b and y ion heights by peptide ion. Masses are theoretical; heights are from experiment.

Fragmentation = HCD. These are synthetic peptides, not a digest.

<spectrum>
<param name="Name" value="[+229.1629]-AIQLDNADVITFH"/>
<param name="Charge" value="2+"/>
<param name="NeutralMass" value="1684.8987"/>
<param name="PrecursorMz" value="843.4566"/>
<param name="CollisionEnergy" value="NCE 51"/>
<ions>
<peak mz="156.077" h="100" ann="y1"/>
<peak mz="301.207" h="75" ann="b1"/>
<peak mz="303.145" h="6" ann="y2"/>
<peak mz="414.291" h="51" ann="b2"/>
<peak mz="542.350" h="59" ann="b3"/>
<peak mz="655.434" h="9" ann="b4"/>
<peak mz="770.461" h="22" ann="b5"/>
<peak mz="884.504" h="5" ann="b6"/>
<peak mz="955.541" h="2" ann="b7"/>
<peak mz="1070.568" h="6" ann="b8"/>
</ions>
</spectrum>

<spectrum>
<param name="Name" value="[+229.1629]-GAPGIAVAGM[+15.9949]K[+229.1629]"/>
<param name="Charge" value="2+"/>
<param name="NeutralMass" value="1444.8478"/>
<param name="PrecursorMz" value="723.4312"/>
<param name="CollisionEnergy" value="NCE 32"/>
<ions>
<peak mz="287.192" h="25" ann="b1"/>
<peak mz="358.229" h="100" ann="b2"/>
<peak mz="376.276" h="20" ann="y1"/>
<peak mz="455.282" h="4" ann="b3"/>
<peak mz="512.303" h="12" ann="b4"/>
<peak mz="523.311" h="3" ann="y2"/>
<peak mz="544.820" h="7" ann="y9(2+)"/>
<peak mz="580.333" h="14" ann="y3"/>
<peak mz="625.387" h="26" ann="b5"/>
<peak mz="651.370" h="17" ann="y4"/>
<peak mz="696.424" h="33" ann="b6"/>
<peak mz="750.438" h="9" ann="y5"/>
<peak mz="795.493" h="31" ann="b7"/>
<peak mz="821.475" h="14" ann="y6"/>
<peak mz="866.530" h="19" ann="b8"/>
<peak mz="923.551" h="10" ann="b9"/>
<peak mz="934.559" h="1" ann="y7"/>
<peak mz="991.581" h="3" ann="y8"/>
<peak mz="1070.587" h="4" ann="b10"/>
<peak mz="1088.634" h="33" ann="y9"/>
<peak mz="1159.671" h="2" ann="y10"/>
</ions>
</spectrum>

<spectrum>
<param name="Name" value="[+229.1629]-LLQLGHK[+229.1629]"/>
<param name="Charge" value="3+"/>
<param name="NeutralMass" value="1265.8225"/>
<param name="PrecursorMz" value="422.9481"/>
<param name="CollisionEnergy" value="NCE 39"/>
<ions>
<peak mz="257.171" h="52" ann="y2(2+)"/>
<peak mz="285.682" h="13" ann="y3(2+)"/>
<peak mz="342.224" h="2" ann="y4(2+)"/>
<peak mz="343.254" h="60" ann="b1"/>
<peak mz="376.276" h="100" ann="y1"/>
<peak mz="456.338" h="76" ann="b2"/>
<peak mz="513.335" h="28" ann="y2"/>
<peak mz="570.356" h="33" ann="y3"/>
<peak mz="584.397" h="63" ann="b3"/>
<peak mz="683.440" h="7" ann="y4"/>
<peak mz="697.481" h="8" ann="b4"/>
<peak mz="754.502" h="11" ann="b5"/>
</ions>
</spectrum>

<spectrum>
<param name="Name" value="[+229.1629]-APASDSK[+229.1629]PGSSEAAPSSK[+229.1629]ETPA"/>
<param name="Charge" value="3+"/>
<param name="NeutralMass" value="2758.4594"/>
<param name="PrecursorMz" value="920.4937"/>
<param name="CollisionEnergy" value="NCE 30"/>
<ions>
<peak mz="187.108" h="17" ann="y2"/>
<peak mz="288.155" h="4" ann="y3"/>
<peak mz="301.207" h="100" ann="b1"/>
<peak mz="469.297" h="6" ann="b3"/>
<peak mz="523.290" h="6" ann="y8(2+)"/>
<peak mz="558.327" h="54" ann="b7(2+)"/>
<peak mz="606.853" h="6" ann="b8(2+)"/>
<peak mz="635.364" h="6" ann="b9(2+)"/>
<peak mz="671.356" h="54" ann="b5"/>
<peak mz="678.880" h="10" ann="b10(2+)"/>
<peak mz="722.396" h="8" ann="b11(2+)"/>
<peak mz="758.388" h="8" ann="b6"/>
<peak mz="786.917" h="42" ann="b12(2+)"/>
<peak mz="822.436" h="42" ann="b13(2+)"/>
<peak mz="822.918" h="33" ann="y15(2+)"/>
<peak mz="857.954" h="96" ann="b14(2+)"/>
<peak mz="861.488" h="6" ann="y6"/>
<peak mz="906.481" h="19" ann="b15(2+)"/>
<peak mz="1001.547" h="8" ann="y16(2+)"/>
<peak mz="1045.062" h="52" ann="y17(2+)"/>
<peak mz="1045.573" h="100" ann="y8"/>
<peak mz="1102.576" h="4" ann="y18(2+)"/>
<peak mz="1116.610" h="10" ann="y9"/>
<peak mz="1187.647" h="12" ann="y10"/>
<peak mz="1230.137" h="71" ann="y21(2+)"/>
<peak mz="1644.828" h="8" ann="y15"/>
</ions>
</spectrum>

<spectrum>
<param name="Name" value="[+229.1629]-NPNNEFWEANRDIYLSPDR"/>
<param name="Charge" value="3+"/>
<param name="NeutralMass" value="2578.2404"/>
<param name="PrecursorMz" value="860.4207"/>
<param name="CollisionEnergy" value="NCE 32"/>
<ions>
<peak mz="175.119" h="95" ann="y1"/>
<peak mz="344.213" h="72" ann="b1"/>
<peak mz="387.199" h="11" ann="y3"/>
<peak mz="441.266" h="2" ann="b2"/>
<peak mz="474.231" h="14" ann="y4"/>
<peak mz="555.309" h="11" ann="b3"/>
<peak mz="567.799" h="3" ann="y9(2+)"/>
<peak mz="587.315" h="10" ann="y5"/>
<peak mz="624.820" h="3" ann="y10(2+)"/>
<peak mz="660.339" h="31" ann="y11(2+)"/>
<peak mz="669.352" h="9" ann="b4"/>
<peak mz="724.860" h="3" ann="y12(2+)"/>
<peak mz="750.378" h="12" ann="y6"/>
<peak mz="798.394" h="32" ann="b5"/>
<peak mz="801.387" h="12" ann="b11(2+)"/>
<peak mz="817.900" h="4" ann="y13(2+)"/>
<peak mz="858.900" h="56" ann="b12(2+)"/>
<peak mz="863.462" h="33" ann="y7"/>
<peak mz="891.434" h="32" ann="y14(2+)"/>
<peak mz="945.463" h="26" ann="b6"/>
<peak mz="955.955" h="5" ann="y15(2+)"/>
<peak mz="978.489" h="14" ann="y8"/>
<peak mz="996.974" h="22" ann="b14(2+)"/>
<peak mz="1012.977" h="6" ann="y16(2+)"/>
<peak mz="1053.516" h="26" ann="b15(2+)"/>
<peak mz="1069.998" h="6" ann="y17(2+)"/>
<peak mz="1097.032" h="30" ann="b16(2+)"/>
<peak mz="1118.525" h="100" ann="y18(2+)"/>
<peak mz="1131.542" h="8" ann="b7"/>
<peak mz="1203.072" h="98" ann="b18(2+)"/>
<peak mz="1260.585" h="14" ann="b8"/>
</ions>
</spectrum>

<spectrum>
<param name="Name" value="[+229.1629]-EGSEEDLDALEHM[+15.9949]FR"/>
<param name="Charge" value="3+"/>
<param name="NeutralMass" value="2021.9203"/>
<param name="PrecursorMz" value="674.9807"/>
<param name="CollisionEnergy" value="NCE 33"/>
<ions>
<peak mz="175.119" h="12" ann="y1"/>
<peak mz="303.644" h="8" ann="y4(2+)"/>
<peak mz="322.187" h="9" ann="y2"/>
<peak mz="359.213" h="6" ann="b1"/>
<peak mz="368.166" h="4" ann="y5(2+)"/>
<peak mz="416.234" h="5" ann="b2"/>
<peak mz="424.708" h="6" ann="y6(2+)"/>
<peak mz="460.226" h="10" ann="y7(2+)"/>
<peak mz="469.223" h="9" ann="y3"/>
<peak mz="503.266" h="14" ann="b3"/>
<peak mz="517.740" h="4" ann="y8(2+)"/>
<peak mz="574.282" h="4" ann="y9(2+)"/>
<peak mz="606.282" h="23" ann="y4"/>
<peak mz="632.309" h="41" ann="b4"/>
<peak mz="735.324" h="26" ann="y5"/>
<peak mz="761.352" h="28" ann="b5"/>
<peak mz="777.860" h="3" ann="b12(2+)"/>
<peak mz="848.408" h="12" ann="y6"/>
<peak mz="876.378" h="100" ann="b6"/>
<peak mz="919.445" h="9" ann="y7"/>
<peak mz="989.462" h="7" ann="b7"/>
<peak mz="1034.472" h="10" ann="y8"/>
<peak mz="1104.489" h="33" ann="b8"/>
<peak mz="1147.556" h="1" ann="y9"/>
<peak mz="1175.526" h="17" ann="b9"/>
<peak mz="1288.611" h="3" ann="b10"/>
<peak mz="1417.653" h="4" ann="b11"/>
</ions>
</spectrum>

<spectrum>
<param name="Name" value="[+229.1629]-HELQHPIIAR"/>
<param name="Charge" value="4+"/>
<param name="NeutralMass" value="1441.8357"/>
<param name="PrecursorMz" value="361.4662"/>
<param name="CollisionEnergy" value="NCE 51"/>
<ions>
<peak mz="175.119" h="98" ann="y1"/>
<peak mz="184.118" h="16" ann="b1(2+)"/>
<peak mz="246.156" h="24" ann="y2"/>
<peak mz="248.639" h="6" ann="b2(2+)"/>
<peak mz="305.182" h="1" ann="b3(2+)"/>
<peak mz="359.240" h="35" ann="y3"/>
<peak mz="367.229" h="100" ann="b1"/>
<peak mz="472.324" h="22" ann="y4"/>
<peak mz="496.272" h="71" ann="b2"/>
<peak mz="569.377" h="9" ann="y5"/>
<peak mz="609.356" h="9" ann="b3"/>
<peak mz="737.414" h="2" ann="b4"/>
</ions>
</spectrum>

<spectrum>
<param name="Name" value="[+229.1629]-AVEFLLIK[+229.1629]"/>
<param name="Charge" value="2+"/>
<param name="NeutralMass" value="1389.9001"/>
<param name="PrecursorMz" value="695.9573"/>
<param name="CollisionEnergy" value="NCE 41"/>
<ions>
<peak mz="301.207" h="87" ann="b1"/>
<peak mz="376.276" h="99" ann="y1"/>
<peak mz="400.276" h="46" ann="b2"/>
<peak mz="489.360" h="49" ann="y2"/>
<peak mz="529.318" h="97" ann="b3"/>
<peak mz="602.444" h="42" ann="y3"/>
<peak mz="676.387" h="92" ann="b4"/>
<peak mz="715.528" h="28" ann="y4"/>
<peak mz="789.471" h="100" ann="b5"/>
<peak mz="862.596" h="23" ann="y5"/>
<peak mz="902.555" h="58" ann="b6"/>
<peak mz="991.639" h="17" ann="y6"/>
<peak mz="1015.639" h="13" ann="b7"/>
<peak mz="1090.707" h="11" ann="y7"/>
</ions>
</spectrum>